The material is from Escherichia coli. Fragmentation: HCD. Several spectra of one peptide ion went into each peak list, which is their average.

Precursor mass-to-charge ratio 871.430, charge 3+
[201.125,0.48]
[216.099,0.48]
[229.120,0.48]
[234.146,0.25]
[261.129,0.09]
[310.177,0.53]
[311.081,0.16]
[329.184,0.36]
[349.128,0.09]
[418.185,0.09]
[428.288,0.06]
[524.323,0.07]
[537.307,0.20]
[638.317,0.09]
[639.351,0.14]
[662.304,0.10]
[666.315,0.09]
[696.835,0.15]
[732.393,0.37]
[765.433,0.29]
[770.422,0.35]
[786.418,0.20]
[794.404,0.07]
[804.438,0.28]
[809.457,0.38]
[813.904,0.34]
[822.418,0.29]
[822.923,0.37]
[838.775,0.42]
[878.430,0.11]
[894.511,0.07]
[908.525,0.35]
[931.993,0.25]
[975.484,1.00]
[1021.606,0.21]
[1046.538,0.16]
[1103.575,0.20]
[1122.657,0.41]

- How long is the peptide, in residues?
  Length: 25 residues.

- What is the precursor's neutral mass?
  M = (m/z − 1.00728) × 3 = 2611.268 Da.

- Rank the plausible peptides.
  KGGPLADGIVITPS[Phospho]HNPPEDGGIKY, firm, 98%

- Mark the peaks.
  310.177 y2; 524.323 b6; 537.307 y5; 639.351 b7; 696.835 y13-H3PO4²⁺; 770.422 b16-H3PO4²⁺; 809.457 b9; 838.775 p-H3PO4³⁺; 878.430 y8; 908.525 b10; 931.993 b19-H3PO4²⁺; 975.484 y9; 1021.606 b11; 1046.538 b22-H3PO4²⁺; 1122.657 b12

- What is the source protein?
  Phosphoglucomutase (pgm, P36938), residues 133 to 157.

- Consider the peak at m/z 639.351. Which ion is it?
  The peak at m/z 639.351 is b7: the first 7 residues (KGGPLAD), charge 1+.

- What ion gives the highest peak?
  Ion: y9. m/z: 975.484. Corresponds to the last 9 residues (PPEDGGIKY), charge 1+.